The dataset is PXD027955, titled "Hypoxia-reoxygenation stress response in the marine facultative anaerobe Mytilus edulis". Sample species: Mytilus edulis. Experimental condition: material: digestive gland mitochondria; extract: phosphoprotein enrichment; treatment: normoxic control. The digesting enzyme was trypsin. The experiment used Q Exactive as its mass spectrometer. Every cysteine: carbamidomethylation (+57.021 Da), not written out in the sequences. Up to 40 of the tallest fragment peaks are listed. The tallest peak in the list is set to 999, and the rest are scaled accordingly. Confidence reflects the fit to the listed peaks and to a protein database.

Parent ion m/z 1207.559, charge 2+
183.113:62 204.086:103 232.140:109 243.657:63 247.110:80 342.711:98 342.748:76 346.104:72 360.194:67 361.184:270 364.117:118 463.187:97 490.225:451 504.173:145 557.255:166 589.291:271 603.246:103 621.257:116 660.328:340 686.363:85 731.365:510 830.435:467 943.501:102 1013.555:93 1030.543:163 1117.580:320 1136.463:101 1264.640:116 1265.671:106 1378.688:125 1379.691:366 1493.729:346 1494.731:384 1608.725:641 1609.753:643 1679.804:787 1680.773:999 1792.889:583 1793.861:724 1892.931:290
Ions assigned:
y2 +GR	232.140
y3 +E	361.184
y4 +E	490.225
y5 +V	589.291
y6 +A	660.328
y7 +A	731.365
y8 +V	830.435
y10 +SI	1030.543
y11 +S	1117.580
y12 +F	1264.640
y13 +N	1378.688
y14 +D	1493.729
y15 +D	1608.725
y16 +A	1679.804
y17 +L	1792.889
b6	621.257
b5-H2O	504.173
b6-CH4SO	557.255
b6-H2O	603.246
internal M(+15.99)V	247.110
internal SEM(+15.99)-H2O	346.104
internal M(+15.99)VL	360.194
internal SEM(+15.99)	364.117
internal SEM(+15.99)V	463.187
y13 isotope	1379.691
y14 isotope	1494.731
Proposed peptides:
1. SASEM(+15.99)VLADDNFSSIVAAVEEGR selected as M+1 (long shot)
2. SASEM(+15.99)VLADDN(+0.98)FSSIVAAVEEGR (long shot)
The 1 Da shift has two readings: isotope or deamidation.
Neutral mass: 2413.103 Da (M+1 peak)